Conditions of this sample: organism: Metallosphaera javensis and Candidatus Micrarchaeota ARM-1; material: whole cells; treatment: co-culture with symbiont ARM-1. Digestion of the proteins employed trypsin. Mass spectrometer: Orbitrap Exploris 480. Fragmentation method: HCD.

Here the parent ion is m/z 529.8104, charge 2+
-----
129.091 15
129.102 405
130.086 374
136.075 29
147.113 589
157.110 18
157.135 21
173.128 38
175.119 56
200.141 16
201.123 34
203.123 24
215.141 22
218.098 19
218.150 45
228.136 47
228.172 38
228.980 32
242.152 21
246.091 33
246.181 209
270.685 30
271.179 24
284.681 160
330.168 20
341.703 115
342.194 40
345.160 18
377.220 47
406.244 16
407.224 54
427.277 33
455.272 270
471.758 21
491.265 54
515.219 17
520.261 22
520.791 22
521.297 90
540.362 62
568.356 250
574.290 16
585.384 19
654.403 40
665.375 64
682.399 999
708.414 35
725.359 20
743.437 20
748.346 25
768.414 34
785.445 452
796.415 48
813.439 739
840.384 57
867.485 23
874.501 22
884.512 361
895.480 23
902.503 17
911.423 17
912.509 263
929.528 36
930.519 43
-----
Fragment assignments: [(147.11, "y(1) +K"), (246.18, "y(2) +V"), (377.22, "y(3) +M"), (491.27, "y(4) +N"), (455.27, "b(4)"), (568.36, "b(5) +I"), (284.68, "b(5)^2"), (682.40, "b(6) +N"), (341.70, "b(6)^2"), (813.44, "b(7) +M"), (407.22, "b(7)^2"), (912.51, "b(8) +V"), (129.10, "y(1)-18"), (130.09, "y(1)-17"), (228.17, "y(2)-18"), (665.38, "b(6)-17"), (796.42, "b(7)-17"), (895.48, "b(8)-17"), (427.28, "a(4)"), (540.36, "a(5)"), (654.40, "a(6)"), (785.45, "a(7)"), (884.51, "a(8)"), (521.30, "prec-17^2"), (200.14, "NL-28 internal"), (228.14, "NL internal"), (246.09, "NM internal"), (345.16, "NMV internal")]
Proposed sequence: RANLINMVK [high]
Modifications: none | Formula: C45H83N15O12S | Error: -0.4 ppm | Bond coverage: 5 of 8 | Observed mass: 1057.606 Da | Residues the ladder does not order: R1-L4